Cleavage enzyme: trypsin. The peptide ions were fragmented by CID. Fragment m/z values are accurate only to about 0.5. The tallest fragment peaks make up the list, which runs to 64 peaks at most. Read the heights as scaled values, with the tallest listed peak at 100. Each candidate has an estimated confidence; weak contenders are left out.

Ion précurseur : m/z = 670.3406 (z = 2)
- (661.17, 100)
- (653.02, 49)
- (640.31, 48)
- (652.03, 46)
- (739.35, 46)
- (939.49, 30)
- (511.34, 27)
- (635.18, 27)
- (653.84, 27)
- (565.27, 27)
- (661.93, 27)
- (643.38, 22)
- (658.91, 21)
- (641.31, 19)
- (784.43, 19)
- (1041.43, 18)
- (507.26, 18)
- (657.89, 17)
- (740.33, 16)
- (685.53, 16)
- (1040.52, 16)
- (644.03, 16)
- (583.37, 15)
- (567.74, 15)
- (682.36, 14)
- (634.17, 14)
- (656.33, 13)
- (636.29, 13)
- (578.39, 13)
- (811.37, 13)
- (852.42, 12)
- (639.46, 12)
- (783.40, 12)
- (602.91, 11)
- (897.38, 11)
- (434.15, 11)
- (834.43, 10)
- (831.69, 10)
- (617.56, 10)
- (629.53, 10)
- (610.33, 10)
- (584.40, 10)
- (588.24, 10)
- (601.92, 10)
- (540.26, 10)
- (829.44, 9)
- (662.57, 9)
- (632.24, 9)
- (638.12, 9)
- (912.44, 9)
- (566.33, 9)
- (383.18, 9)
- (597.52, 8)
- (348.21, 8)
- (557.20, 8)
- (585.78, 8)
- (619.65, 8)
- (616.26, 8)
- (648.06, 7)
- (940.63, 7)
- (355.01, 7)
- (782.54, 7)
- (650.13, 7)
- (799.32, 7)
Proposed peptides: {"EGLTSLVEYNSK": "99%"}
Mods: none
Calculated mass: 1338.6667 Da
Error: -0.0 ppm
Peak annotations: 348.21 -> y3; 511.34 -> y4; 640.31 -> y5; 739.35 -> y6; 852.42 -> y7; 939.49 -> y8; 1040.52 -> y9; 829.44 -> b8; 834.43 -> y7-H2O; 383.18 -> b4-H2O; 583.37 -> b6-H2O; 682.36 -> b7-H2O; 811.37 -> b8-H2O; 661.17 -> precursor-H2O++; 641.31 -> y5 iso1; 740.33 -> y6 iso1; 940.63 -> y8 iso1